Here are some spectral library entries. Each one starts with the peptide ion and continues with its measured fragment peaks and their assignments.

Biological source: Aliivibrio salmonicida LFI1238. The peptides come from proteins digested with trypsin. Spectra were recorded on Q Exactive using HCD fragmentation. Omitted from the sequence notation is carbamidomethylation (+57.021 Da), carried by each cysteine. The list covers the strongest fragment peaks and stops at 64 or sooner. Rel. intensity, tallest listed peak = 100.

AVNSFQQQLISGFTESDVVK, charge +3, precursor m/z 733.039
```
171.113|37% "b2"
173.128|31% "y3++"
175.119|11%
183.113|12% "internal IS-H2O"
191.118|12%
199.180|16% "internal LI-CO"
201.123|30% "internal IS"
202.082|12% "internal NS"
219.113|11%
221.129|9% "internal FT-CO"
227.175|11% "internal LI"
229.118|25%
231.097|11% "internal TE"
237.123|14%
239.114|10%
240.098|20%
246.181|19% "y2"
249.123|10% "internal FT"
257.124|25% "internal QQ"
262.118|9%
265.118|11%
285.156|15% "b3"
298.140|14%
302.135|10% "internal SDV"
312.155|24%
330.166|23% "y6-NH3++"
345.249|15% "y3"
349.151|11% "internal NSF"
353.182|9%
354.177|10% "b4-H2O"
358.208|35%
368.156|18%
372.189|12% "b4"
377.145|24%
385.182|10% "internal QQQ"
388.189|10%
396.704|9%
411.224|10%
433.155|10% "internal TESD"
452.219|9%
460.277|12% "y4"
501.246|12% "b5-H2O"
547.309|31% "y5"
647.315|13% "b6"
676.351|26% "y6"
718.351|15%
724.278|11%
775.368|19% "b7"
777.399|52% "y7"
817.420|13%
883.544|9%
884.977|9%
886.405|17% "b8-NH3"
903.431|35% "b8"
916.491|17%
924.467|21% "y8"
981.488|49% "y9"
999.490|13% "b9-NH3"
1016.512|19% "b9"
1031.510|9%
1050.510|11% "y10-H2O"
1068.521|100% "y10"
1141.624|12%
1181.605|24% "y11"
```
ID confidence: fairly high

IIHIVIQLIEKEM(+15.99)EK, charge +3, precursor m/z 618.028
```
129.102|83% "y1-H2O"
130.086|30% "y1-NH3"
136.076|54%
147.113|52% "y1"
159.092|45%
173.129|25%
175.119|55%
183.149|48%
185.165|40%
187.144|56%
189.087|21%
197.129|20%
199.072|21%
199.181|100% "a2"
201.123|39%
211.144|37%
213.160|34%
215.139|66%
217.082|30%
223.155|83%
226.119|68%
227.176|30% "b2"
235.108|33%
240.135|23%
242.150|29%
243.134|29%
251.150|100%
262.151|58%
312.156|41%
332.210|27%
350.219|33% "internal HIV"
364.234|98% "b3"
391.194|30%
463.303|37% "internal IHIV"
477.318|33% "b4"
478.283|24%
504.278|69%
521.304|27%
534.254|35%
542.637|73% "y13+++"
542.971|86% "y13+++ isotope"
552.234|24% "y4"
576.387|46% "b5"
591.362|32%
680.329|37% "y5"
688.378|34% "y11++"
689.471|26% "b6"
704.445|35%
720.331|61%
730.446|84%
744.921|31% "y12++"
745.362|26%
745.434|22%
791.359|20% "y6-H2O"
809.368|54% "y6"
813.451|22% "y13++"
817.529|41% "b7"
858.459|23% "y7-CH4SO"
900.431|58%
906.410|29%
922.453|37% "y7"
955.557|29%
1035.539|27% "y8"
1125.544|27%
```
ID confidence: high

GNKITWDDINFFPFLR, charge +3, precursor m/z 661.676
```
143.118|8%
147.113|13%
155.081|5%
157.134|7%
159.092|20% "imm(W)"
169.133|6%
171.113|7%
173.128|11%
175.119|33% "y1"
183.113|6%
183.149|7%
185.128|9%
185.165|8%
187.144|14%
197.128|8%
199.181|10%
200.139|7%
201.123|16%
211.144|7%
215.139|11%
217.133|8%
218.150|7%
226.119|15%
228.134|17%
229.118|9%
233.165|6%
234.124|10%
240.134|5%
245.128|13%
254.150|6%
260.139|6%
262.118|5%
266.666|17% "y4++"
271.176|6% "y2-NH3"
283.140|10% "b3-NH3"
283.165|6%
288.134|7%
299.208|8%
301.176|18%
312.155|8%
315.203|27%
383.192|13%
395.242|6% "b4-H2O"
396.249|15%
413.251|14% "b4"
426.234|7%
435.272|10% "y3"
444.246|6%
453.271|16%
492.772|8%
510.293|15%
514.299|6% "b5"
515.298|16% "y4-NH3"
532.324|100% "y4"
679.392|42% "y5"
697.388|75%
699.307|5%
826.461|27% "y6"
853.477|10%
910.499|34%
923.478|7% "y7-NH3"
930.431|14% "b8"
940.504|29% "y7"
984.537|6%
```
ID confidence: high

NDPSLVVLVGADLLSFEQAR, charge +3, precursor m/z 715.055
```
151.050|12%
157.134|5%
158.092|5% "y1-NH3"
169.134|5%
173.129|5% "internal SL-CO"
175.119|29% "y1"
183.149|10%
184.072|9%
185.056|5%
185.092|6% "internal PS"
185.165|14% "internal LV-CO"
186.087|5%
197.128|4%
199.180|5%
201.123|18% "internal SL"
202.082|11% "a2"
207.113|6%
211.144|5%
213.087|11% "internal DP"
213.159|18% "internal LV"
225.123|5%
229.118|5% "internal DL"
230.077|25% "b2"
242.150|9%
243.133|5%
244.093|18% "internal GAD"
246.156|9% "y2"
249.124|9%
270.182|9% "internal LVG"
280.165|18% "internal PSL-H2O"
298.176|20% "internal PSL"
312.156|8%
312.228|6% "internal LVV"
326.171|5%
343.161|15% "internal VGAD"
363.130|6%
369.250|5% "internal VLVG"
374.214|14% "y3"
397.245|18% "internal PSLV"
456.245|5%
468.319|5%
496.313|15% "internal PSLVV"
503.256|21% "y4"
509.235|10% "b5-H2O"
527.246|5% "b5"
609.397|11% "internal PSLVVL"
626.312|25% "b6"
650.324|50% "y5"
707.370|5% "b7-H2O"
708.463|10%
725.384|20% "b7"
737.356|100% "y6"
803.466|5%
838.465|19% "b8"
850.441|60% "y7"
859.439|5%
884.489|5%
937.536|5% "b9"
951.548|6%
963.526|15% "y8"
1078.552|13% "y9"
1079.554|15% "y9 isotope"
1206.612|37% "y11"
1305.679|10% "y12"
```
ID confidence: fairly high

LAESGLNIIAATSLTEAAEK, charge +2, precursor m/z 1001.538
```
147.113|8% "y1"
157.133|14% "a2"
185.128|30% "b2"
200.139|9% "internal LN-CO"
201.087|13% "internal AE"
228.134|15% "internal LN"
240.134|10%
258.145|24% "y2-H2O"
276.155|9% "y2"
285.155|9% "internal GLN"
288.119|6% "internal AES"
311.171|7%
314.171|11% "b3"
329.181|7% "y3-H2O"
341.182|10%
341.218|10% "internal LNI"
347.192|14% "y3"
355.161|6%
369.176|12%
372.159|15%
372.188|12% "internal SGLN"
382.233|6%
398.240|8% "internal GLNI"
413.202|7%
418.229|29% "y4"
430.229|10% "a5"
440.214|8% "b5-H2O"
440.250|6%
458.224|18% "b5"
468.244|12%
485.272|16%
526.287|10%
543.313|12% "a6"
547.272|14% "y5"
553.298|8% "b6-H2O"
555.241|8%
571.308|11% "b6"
572.267|7%
596.304|9%
640.327|11%
648.319|26% "y6"
650.313|9%
656.324|9%
667.341|10% "b7-H2O"
668.323|21% "b7-NH3"
674.335|6%
685.351|23% "b7"
727.356|7%
745.372|6%
753.413|10%
761.403|10% "y7"
780.427|8% "b8-H2O"
781.409|13% "b8-NH3"
798.438|23% "b8"
848.434|23% "y8"
949.482|32% "y9"
1020.520|49% "y10"
1073.545|7% "y11-H2O"
1091.557|95% "y11"
1186.631|7% "y12-H2O"
1204.642|100% "y12"
1317.726|24% "y13"
1431.769|30% "y14"
1601.873|6% "y16"
```
ID confidence: high

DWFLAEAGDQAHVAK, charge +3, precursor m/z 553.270
```
120.081|78% "imm(F)"
129.102|50% "y1-H2O"
130.065|21%
130.086|15% "y1-NH3"
132.081|21%
136.076|10%
143.045|29%
143.118|11%
147.113|29% "y1"
155.081|18%
157.133|18%
159.092|12% "imm(W)"
170.060|8%
172.115|21%
173.092|21%
173.128|16%
175.119|20%
183.076|11%
185.128|19%
187.086|23%
199.180|9%
200.103|32%
200.139|10% "y2-H2O"
201.087|27%
201.123|11% "y2-NH3"
217.137|66%
218.150|23% "y2"
233.165|49%
244.092|9% "internal AGD"
245.131|11%
256.108|13%
261.160|28%
272.124|8% "internal AEA"
274.118|100% "a2"
284.103|34% "b2-H2O"
302.113|71% "b2"
313.187|14%
317.218|26% "y3"
417.244|15%
431.719|87%
432.246|14%
446.272|8%
448.732|11% "y9++"
449.180|9% "b3"
454.277|11% "y4"
473.283|18%
504.247|9% "y10-H2O++"
525.315|9% "y5"
530.330|20%
546.220|13%
586.367|20%
636.346|10% "y6-NH3"
653.372|10% "y6"
679.311|8%
708.356|10%
733.434|9%
765.375|28%
825.419|27% "y8"
830.485|11%
862.430|38%
896.457|27% "y9"
904.506|9%
1025.503|10% "y10"
1096.538|17% "y11"
```
ID confidence: high